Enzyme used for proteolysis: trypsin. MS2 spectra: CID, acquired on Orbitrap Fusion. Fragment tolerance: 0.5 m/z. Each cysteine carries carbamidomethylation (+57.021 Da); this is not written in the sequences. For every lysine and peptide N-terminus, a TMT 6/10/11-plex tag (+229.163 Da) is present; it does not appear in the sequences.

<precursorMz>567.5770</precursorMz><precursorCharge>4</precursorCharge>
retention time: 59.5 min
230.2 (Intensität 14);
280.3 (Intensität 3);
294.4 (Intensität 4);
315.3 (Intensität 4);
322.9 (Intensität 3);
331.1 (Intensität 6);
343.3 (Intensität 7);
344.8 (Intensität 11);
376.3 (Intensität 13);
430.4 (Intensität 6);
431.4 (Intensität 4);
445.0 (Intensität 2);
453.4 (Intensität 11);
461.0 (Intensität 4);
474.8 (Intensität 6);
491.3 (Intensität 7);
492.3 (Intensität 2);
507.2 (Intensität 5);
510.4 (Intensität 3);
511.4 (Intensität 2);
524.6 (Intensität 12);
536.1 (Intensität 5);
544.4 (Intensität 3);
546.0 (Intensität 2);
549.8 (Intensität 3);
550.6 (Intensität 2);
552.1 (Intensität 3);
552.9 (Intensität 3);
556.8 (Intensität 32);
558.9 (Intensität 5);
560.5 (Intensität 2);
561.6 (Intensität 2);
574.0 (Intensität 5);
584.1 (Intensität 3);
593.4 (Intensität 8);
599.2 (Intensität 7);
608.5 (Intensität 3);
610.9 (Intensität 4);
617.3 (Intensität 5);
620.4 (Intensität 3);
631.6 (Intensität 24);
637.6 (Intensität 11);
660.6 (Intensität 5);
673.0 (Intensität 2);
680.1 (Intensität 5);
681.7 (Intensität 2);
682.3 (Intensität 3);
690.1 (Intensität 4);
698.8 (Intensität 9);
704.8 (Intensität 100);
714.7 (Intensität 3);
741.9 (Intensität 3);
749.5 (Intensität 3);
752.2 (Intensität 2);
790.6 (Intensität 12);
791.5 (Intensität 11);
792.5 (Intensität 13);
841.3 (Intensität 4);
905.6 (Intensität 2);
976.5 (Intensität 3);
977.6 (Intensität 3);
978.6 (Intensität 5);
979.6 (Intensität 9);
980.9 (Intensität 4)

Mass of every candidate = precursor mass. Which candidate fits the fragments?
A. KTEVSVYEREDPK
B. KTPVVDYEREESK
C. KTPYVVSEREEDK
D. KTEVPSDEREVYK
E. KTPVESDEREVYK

Candidate C: KTPYVVSEREEDK. Ion types: b and y; matched: 9 for A, 11 for B, 24 for C, 13 for D and 14 for E.

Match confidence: 99%
Assigned peaks: 376.3 (y1) | 491.3 (y2) | 620.4 (y3) | 749.5 (y4) | 905.6 (y5) | 453.4 (y5++) | 610.9 (y8++) | 741.9 (y10++) | 790.6 (y11++) | 344.8 (b2++) | 524.6 (b5++) | 593.4 (b11+++) | 631.6 (b12+++) | 492.3 (y2 isotope)